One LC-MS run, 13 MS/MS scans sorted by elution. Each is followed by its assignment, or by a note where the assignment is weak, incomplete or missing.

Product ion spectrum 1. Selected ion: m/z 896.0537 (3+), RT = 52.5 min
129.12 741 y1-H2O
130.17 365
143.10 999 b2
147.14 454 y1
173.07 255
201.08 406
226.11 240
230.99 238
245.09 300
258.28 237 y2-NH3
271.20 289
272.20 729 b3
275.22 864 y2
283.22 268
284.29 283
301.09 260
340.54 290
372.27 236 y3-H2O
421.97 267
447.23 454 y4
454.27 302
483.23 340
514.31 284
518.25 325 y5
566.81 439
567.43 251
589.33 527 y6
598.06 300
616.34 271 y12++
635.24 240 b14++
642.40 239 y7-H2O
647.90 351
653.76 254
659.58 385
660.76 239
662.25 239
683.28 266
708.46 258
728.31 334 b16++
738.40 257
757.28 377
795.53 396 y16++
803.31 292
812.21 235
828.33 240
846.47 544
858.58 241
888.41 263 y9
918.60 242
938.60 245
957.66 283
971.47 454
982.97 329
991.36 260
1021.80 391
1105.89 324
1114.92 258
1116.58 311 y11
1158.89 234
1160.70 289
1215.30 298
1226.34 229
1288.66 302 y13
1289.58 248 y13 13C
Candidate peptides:
* AAEAGETGAATS[+79.9663]ATEGDNNNNAAAGDKK (0.30)
* AAEAGET[+79.9663]GAATSATEGDNNNNAAAGDKK (0.25)
* AAEAGETGAAT[+79.9663]SATEGDNNNNAAAGDKK (0.20)
* AAEAGETGAATSAT[+79.9663]EGDNNNNAAAGDKK (0.15)
The fragments leave the site open.
Taxon: Saccharomyces cerevisiae

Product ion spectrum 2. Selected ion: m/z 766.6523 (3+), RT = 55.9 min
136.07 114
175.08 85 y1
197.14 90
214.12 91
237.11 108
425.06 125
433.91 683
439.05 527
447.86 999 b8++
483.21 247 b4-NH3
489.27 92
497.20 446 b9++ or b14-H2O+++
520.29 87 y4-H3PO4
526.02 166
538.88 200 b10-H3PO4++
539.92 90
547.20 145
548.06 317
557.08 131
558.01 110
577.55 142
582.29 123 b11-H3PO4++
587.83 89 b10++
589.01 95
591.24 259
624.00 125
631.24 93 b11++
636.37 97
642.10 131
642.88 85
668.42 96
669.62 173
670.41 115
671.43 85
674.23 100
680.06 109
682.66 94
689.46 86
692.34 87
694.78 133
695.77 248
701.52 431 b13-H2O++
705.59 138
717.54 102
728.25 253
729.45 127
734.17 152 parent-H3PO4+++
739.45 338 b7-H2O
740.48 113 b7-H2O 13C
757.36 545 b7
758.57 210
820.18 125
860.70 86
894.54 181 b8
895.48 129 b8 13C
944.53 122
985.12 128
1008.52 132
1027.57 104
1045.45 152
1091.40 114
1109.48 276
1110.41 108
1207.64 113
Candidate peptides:
* RSQQGLSHVT[+79.9663]STGSSSS[+79.9663]M[+15.9949]ER (0.15)
* RSQQGLSHVT[+79.9663]STGSSS[+79.9663]SM[+15.9949]ER (0.10)
* RSQQGLSHVTSTGS[+79.9663]SSS[+79.9663]M[+15.9949]ER (0.10)
* RSQQGLSHVT[+79.9663]STGSS[+79.9663]SSM[+15.9949]ER (0.05)
* something unlisted (0.60)
The fragments leave the site open.

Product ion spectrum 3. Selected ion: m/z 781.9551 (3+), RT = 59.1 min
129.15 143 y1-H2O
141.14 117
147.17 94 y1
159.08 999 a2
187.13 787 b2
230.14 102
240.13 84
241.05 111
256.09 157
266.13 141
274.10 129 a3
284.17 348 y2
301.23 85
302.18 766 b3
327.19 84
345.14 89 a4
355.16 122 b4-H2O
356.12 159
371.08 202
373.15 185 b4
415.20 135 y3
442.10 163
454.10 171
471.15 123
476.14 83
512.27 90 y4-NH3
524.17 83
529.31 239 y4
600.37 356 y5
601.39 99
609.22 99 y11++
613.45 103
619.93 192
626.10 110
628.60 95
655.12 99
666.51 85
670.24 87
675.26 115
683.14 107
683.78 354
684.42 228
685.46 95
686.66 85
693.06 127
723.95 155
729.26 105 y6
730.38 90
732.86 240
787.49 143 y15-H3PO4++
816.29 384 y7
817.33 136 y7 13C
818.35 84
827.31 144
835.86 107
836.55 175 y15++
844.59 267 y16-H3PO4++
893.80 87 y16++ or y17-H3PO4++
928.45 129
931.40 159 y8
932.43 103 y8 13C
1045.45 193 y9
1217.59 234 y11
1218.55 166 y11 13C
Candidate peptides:
* DADASVNS[+79.9663]GDDGDNDSEANMHK (0.95)
Taxon: Saccharomyces cerevisiae

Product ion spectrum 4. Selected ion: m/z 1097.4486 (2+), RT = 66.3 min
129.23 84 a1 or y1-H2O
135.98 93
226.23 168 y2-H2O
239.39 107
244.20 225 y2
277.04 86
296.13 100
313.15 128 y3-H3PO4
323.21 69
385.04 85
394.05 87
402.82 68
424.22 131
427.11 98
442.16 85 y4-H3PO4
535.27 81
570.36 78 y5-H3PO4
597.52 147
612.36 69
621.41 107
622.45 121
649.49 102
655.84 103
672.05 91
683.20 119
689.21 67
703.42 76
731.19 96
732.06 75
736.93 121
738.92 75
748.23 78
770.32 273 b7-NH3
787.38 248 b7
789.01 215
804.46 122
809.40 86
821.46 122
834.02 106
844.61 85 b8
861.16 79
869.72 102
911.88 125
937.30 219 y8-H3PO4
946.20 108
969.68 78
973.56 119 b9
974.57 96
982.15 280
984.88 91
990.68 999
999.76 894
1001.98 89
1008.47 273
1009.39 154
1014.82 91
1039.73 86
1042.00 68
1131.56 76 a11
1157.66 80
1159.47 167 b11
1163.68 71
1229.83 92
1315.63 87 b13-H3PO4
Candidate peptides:
* RANSNEDGESVSS[+79.9663]IQES[+79.9663]PK (0.60)
* RANSNEDGESVS[+79.9663]SIQES[+79.9663]PK (0.35)
The fragments leave the site open.
Taxon: Saccharomyces cerevisiae

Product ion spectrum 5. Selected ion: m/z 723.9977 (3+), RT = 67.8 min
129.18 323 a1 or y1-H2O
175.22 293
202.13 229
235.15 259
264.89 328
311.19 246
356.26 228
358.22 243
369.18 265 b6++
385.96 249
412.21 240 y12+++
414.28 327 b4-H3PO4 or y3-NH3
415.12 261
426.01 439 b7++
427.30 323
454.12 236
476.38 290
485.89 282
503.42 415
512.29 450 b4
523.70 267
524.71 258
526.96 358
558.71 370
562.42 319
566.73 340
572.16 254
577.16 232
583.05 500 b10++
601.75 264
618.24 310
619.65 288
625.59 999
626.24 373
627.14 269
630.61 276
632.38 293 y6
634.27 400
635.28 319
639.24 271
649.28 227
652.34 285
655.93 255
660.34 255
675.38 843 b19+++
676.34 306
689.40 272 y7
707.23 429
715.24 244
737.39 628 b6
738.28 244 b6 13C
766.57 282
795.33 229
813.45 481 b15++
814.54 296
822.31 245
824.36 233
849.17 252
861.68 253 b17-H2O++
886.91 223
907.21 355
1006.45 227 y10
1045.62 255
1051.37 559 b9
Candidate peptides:
* RSST[+79.9663]PQISNIESTGSGGM[+15.9949]HK (0.50)
* RSS[+79.9663]TPQISNIESTGSGGM[+15.9949]HK (0.20)
* RS[+79.9663]STPQISNIESTGSGGM[+15.9949]HK (0.15)
The fragments leave the site open.

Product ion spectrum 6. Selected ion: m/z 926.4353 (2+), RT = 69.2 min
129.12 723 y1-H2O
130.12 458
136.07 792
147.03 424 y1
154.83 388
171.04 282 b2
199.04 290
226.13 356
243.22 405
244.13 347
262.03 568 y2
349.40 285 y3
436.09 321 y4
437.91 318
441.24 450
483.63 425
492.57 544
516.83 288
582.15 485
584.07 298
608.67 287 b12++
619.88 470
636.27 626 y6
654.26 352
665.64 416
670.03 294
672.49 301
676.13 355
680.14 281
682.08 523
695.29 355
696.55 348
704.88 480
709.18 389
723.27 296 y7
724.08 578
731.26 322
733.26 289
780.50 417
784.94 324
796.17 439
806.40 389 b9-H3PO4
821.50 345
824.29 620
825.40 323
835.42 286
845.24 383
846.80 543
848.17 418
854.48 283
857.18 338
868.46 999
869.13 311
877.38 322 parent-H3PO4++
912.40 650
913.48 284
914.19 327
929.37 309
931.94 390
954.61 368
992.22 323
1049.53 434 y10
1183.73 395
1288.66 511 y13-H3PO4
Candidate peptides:
* IGGTHS[+79.9663]GLTPQSSISSDK (0.50)
* IGGT[+79.9663]HSGLTPQSSISSDK (0.20)
* IGGTHSGLTPQS[+79.9663]SISSDK (0.20)
The fragments leave the site open.
Taxon: Saccharomyces cerevisiae

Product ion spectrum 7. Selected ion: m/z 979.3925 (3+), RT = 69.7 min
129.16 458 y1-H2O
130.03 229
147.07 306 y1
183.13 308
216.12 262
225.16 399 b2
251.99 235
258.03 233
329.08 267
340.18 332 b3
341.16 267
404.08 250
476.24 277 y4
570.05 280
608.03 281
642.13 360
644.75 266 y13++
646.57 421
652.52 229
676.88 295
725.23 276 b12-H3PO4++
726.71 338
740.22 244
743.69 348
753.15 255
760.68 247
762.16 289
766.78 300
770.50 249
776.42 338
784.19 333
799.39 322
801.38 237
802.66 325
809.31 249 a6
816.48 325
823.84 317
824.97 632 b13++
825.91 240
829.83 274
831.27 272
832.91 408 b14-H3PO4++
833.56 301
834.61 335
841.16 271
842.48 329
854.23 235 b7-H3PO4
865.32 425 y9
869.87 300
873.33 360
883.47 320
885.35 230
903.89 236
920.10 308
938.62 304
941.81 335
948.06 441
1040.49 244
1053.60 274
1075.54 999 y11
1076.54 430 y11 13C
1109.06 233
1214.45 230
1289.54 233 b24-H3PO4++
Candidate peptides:
* HSDS[+79.9663]YS[+79.9663]DNETNHTNVPISSTGGTNNK (0.35)
* HSDS[+79.9663]Y[+79.9663]SDNETNHTNVPISSTGGTNNK (0.15)
* HSDSY[+79.9663]S[+79.9663]DNETNHTNVPISSTGGTNNK (0.15)
* HSDS[+79.9663]YSDNET[+79.9663]NHTNVPISSTGGTNNK (0.05)
* something unlisted (0.30)
The fragments leave the site open.

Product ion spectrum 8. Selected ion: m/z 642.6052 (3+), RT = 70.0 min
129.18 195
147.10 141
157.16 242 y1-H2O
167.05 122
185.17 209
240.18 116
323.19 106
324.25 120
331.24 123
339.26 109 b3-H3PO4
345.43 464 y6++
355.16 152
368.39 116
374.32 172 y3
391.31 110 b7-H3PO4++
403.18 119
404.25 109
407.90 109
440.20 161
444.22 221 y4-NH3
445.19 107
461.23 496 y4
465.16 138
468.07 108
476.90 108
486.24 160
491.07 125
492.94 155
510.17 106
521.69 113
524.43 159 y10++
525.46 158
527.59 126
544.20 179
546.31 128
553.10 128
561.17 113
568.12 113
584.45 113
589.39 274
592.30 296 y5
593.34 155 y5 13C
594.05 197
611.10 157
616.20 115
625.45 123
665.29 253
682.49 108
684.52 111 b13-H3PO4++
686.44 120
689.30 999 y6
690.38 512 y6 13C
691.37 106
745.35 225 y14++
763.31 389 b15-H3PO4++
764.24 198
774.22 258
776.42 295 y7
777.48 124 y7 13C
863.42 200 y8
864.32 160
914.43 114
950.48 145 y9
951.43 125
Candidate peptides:
* RLS[+79.9663]TSSS[+79.9663]PSSSPMSAQR (0.25)
* RLS[+79.9663]TSS[+79.9663]SPSSSPMSAQR (0.15)
* RLSTSS[+79.9663]S[+79.9663]PSSSPMSAQR (0.15)
* RLSTS[+79.9663]SS[+79.9663]PSSSPMSAQR (0.10)
* something unlisted (0.35)
The fragments leave the site open.

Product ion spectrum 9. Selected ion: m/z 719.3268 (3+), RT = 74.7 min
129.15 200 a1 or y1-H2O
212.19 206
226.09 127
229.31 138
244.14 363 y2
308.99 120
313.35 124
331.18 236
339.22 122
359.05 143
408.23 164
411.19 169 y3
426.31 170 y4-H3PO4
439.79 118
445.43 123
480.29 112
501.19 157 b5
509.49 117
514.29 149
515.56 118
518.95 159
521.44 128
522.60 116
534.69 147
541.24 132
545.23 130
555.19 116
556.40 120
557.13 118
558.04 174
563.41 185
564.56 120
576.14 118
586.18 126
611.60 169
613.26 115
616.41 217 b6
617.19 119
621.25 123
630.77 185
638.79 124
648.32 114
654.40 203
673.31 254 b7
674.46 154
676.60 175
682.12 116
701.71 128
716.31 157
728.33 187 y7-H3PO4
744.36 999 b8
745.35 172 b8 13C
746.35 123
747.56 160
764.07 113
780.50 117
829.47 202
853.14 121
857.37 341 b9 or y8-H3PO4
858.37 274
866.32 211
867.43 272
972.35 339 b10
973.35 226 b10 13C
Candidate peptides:
* RTAGDDGALDQTENTSIS[+79.9663]PK (0.70)
* RTAGDDGALDQT[+79.9663]ENTSISPK (0.15)
* RTAGDDGALDQTENTS[+79.9663]ISPK (0.05)
* RTAGDDGALDQTENT[+79.9663]SISPK (0.05)
The fragments leave the site open.
Taxon: Saccharomyces cerevisiae

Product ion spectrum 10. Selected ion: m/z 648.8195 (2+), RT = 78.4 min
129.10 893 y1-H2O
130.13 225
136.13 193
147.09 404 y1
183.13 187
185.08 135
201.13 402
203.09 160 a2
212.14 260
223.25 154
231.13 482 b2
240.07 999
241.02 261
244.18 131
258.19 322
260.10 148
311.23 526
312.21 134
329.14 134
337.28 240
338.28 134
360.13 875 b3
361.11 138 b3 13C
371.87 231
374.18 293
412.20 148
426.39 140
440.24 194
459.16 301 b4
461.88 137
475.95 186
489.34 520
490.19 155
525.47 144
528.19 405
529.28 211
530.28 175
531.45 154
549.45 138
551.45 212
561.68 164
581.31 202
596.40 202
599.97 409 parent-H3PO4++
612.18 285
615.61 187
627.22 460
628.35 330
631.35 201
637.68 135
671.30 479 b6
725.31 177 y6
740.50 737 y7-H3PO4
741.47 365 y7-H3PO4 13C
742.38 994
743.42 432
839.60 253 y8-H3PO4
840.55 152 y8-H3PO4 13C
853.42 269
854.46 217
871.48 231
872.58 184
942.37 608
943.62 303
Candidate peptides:
* DDEVLVVRGS[+79.9663]K (0.90)

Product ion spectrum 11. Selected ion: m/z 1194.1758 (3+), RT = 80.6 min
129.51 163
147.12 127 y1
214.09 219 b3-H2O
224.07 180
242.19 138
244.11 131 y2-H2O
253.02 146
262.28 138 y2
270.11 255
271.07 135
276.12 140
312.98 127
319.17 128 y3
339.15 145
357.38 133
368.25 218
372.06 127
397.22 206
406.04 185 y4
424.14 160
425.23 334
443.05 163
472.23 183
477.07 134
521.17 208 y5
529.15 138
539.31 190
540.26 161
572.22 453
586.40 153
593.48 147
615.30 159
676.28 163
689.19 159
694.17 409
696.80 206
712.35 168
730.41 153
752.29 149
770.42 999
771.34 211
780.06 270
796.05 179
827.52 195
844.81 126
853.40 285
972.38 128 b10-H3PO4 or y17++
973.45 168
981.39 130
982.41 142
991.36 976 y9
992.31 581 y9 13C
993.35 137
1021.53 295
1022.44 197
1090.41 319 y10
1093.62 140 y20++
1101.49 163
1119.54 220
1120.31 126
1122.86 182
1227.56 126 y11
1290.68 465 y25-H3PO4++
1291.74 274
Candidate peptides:
* GSSDSNIKNS[+79.9663]PGGNSVGQESELEHVPEEDDSGDK (0.40)
* GSSDSNIKNSPGGNSVGQES[+79.9663]ELEHVPEEDDSGDK (0.25)
* GSSDS[+79.9663]NIKNSPGGNSVGQESELEHVPEEDDSGDK (0.10)
* something unlisted (0.25)
The fragments leave the site open.

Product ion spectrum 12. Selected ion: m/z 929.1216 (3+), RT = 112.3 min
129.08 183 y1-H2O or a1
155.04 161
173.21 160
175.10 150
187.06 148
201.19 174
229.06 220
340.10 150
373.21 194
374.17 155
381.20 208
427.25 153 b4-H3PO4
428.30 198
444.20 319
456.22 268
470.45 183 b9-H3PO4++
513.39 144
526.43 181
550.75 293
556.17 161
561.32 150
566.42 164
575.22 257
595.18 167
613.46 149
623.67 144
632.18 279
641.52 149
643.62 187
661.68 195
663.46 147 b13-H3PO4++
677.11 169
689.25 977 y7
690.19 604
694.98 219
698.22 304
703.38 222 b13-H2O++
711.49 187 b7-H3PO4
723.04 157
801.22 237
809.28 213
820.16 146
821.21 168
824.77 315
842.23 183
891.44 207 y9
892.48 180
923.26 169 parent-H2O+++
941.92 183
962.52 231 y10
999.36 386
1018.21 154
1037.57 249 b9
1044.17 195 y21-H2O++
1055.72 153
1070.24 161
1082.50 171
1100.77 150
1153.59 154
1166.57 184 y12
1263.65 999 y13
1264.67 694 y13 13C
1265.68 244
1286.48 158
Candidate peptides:
* RNS[+79.9663]SVGKIDLGDTVPGFAAMPESAASK (0.55)
* RNSS[+79.9663]VGKIDLGDTVPGFAAMPESAASK (0.40)
The fragments leave the site open.
Taxon: Saccharomyces cerevisiae

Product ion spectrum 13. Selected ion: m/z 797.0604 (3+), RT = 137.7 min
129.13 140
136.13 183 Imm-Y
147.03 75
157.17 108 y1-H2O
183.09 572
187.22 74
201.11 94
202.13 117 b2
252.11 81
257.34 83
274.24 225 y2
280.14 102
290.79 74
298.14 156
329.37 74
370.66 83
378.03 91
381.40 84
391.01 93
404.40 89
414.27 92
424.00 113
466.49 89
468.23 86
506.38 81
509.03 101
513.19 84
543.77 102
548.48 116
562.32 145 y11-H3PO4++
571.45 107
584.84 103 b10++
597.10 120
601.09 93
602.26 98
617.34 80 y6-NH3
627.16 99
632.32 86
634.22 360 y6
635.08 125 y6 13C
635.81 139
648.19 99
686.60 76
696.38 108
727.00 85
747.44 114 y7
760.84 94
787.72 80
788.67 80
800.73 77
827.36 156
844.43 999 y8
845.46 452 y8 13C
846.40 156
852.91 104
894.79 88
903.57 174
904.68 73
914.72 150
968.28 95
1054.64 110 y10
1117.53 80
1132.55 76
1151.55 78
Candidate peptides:
* SNSFYNLQTIS[+79.9663]PIPISGSEVR (0.65)
* SNS[+79.9663]FYNLQTISPIPISGSEVR (0.15)
* S[+79.9663]NSFYNLQTISPIPISGSEVR (0.05)
* something unlisted (0.15)
The fragments leave the site open.
Taxon: Saccharomyces cerevisiae

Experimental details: Species: Saccharomyces cerevisiae. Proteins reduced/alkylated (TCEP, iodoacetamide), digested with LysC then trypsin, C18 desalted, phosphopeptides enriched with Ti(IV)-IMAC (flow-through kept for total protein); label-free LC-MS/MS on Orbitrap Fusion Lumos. The digesting enzyme was trypsin. The mass spectrometer used for acquisition was Orbitrap Fusion Lumos. Fragments were measured at unit resolution, so match them within 0.5 m/z.